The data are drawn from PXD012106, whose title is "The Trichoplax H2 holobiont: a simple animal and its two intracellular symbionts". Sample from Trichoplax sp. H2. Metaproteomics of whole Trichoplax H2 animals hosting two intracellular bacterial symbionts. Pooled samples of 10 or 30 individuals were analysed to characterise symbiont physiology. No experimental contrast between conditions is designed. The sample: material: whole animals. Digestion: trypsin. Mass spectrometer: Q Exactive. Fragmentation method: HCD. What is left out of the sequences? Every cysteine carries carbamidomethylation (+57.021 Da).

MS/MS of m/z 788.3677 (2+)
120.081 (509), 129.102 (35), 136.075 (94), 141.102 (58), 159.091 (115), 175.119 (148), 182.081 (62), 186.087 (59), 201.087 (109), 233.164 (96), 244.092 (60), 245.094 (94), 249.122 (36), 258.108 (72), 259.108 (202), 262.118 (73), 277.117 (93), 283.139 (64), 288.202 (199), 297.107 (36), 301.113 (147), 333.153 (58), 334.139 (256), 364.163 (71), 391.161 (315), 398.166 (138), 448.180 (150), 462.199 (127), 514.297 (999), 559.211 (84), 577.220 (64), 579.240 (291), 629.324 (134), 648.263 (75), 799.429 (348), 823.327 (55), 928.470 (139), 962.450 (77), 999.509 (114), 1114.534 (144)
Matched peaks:
* 175.119 = y1
* 288.202 = y2
* 514.297 = y4
* 629.324 = y5
* 799.429 = y7
* 928.470 = y8
* 999.509 = y9
* 1114.534 = y10
* 277.117 = b2
* 334.139 = b3
* 391.161 = b4
* 462.199 = b5
* 577.220 = b6
* 648.263 = b7
* 259.108 = b2-H2O
* 559.211 = b6-H2O
* 249.122 = a2
* 186.087 = GGA internal
* 201.087 = AE internal
* 244.092 = GAD internal
* 258.108 = ADA internal
* 262.118 = FGG internal
* 301.113 = GGAD internal
* 333.153 = FGGA internal
* 120.081 = F immonium
Best match: (+42.01)-SFGGADAEGLDPEIR
ID confidence: very high
Elemental formula: C67H102N18O26
Calculated mass: 1574.7213 Da
Mass error: -0.3 ppm
Cleavages seen: 11 of 14
Protein match: Mitochondrial import inner membrane translocase subunit (TRIADDRAFT_24994, B3RXF1)
Precursor neutral mass: 1574.721 Da
Order not fixed by the main ion series: S1-F2, G9-L10, P12-E13